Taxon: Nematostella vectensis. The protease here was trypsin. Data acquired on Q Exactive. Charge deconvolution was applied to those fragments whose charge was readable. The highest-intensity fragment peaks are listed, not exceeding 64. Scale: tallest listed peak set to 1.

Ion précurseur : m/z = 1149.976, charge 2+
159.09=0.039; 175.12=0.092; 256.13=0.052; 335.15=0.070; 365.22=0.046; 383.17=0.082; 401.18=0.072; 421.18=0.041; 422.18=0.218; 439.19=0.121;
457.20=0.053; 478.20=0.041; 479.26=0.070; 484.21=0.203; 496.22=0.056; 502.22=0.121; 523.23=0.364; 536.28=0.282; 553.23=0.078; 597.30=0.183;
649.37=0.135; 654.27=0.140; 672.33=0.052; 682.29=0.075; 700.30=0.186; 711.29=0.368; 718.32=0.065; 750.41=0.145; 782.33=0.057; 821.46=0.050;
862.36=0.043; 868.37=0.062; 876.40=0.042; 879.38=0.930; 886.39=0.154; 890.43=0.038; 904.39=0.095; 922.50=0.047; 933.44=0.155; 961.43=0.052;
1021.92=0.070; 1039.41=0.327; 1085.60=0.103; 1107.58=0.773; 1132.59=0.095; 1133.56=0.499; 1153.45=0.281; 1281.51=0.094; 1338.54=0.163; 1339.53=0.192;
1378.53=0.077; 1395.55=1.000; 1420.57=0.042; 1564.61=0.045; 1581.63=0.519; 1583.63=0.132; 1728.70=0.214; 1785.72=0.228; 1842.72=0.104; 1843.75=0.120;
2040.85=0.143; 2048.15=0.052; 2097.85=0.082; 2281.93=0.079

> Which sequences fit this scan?
#1 GGSGPTGGFWGGQNC(+57.02)PAGMTSC(+57.02)R	99%

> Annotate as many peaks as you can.
159.09: W immonium
175.12: y1
256.13: internal GPT
335.15: y2
422.18: y3
439.19: b6-H2O
457.20: b6
496.22: b7-H2O
523.23: y4
553.23: b8-H2O
654.27: y5
700.30: b9-H2O
711.29: y6
718.32: b9
782.33: y7
862.36: y8-NH3
876.40: a10
879.38: y8
886.39: b10-H2O
904.39: b10
961.43: b11
1039.41: y9
1153.45: y10
1281.51: y11
1338.54: y12
1339.53: y12 isotope
1378.53: y13-NH3
1395.55: y13
1420.57: b15
1564.61: y14-NH3
1581.63: y14
1728.70: y15
1785.72: y16
2040.85: y19
2097.85: y20

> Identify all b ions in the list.
b6, b9, b10, b11 and b15.

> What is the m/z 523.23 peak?
Identity of m/z 523.23: y4 - the last 4 residues (TSCR), charge 1+.

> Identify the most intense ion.
The peak at m/z 1395.55 belongs to y13, i.e. the last 13 residues (GGQNCPAGMTSCR), charge 1+.

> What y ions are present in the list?
y1, y2, y3, y4, y5, y6, y7, y8, y9, y10, y11, y12, y13, y14, y15, y16, y19 and y20.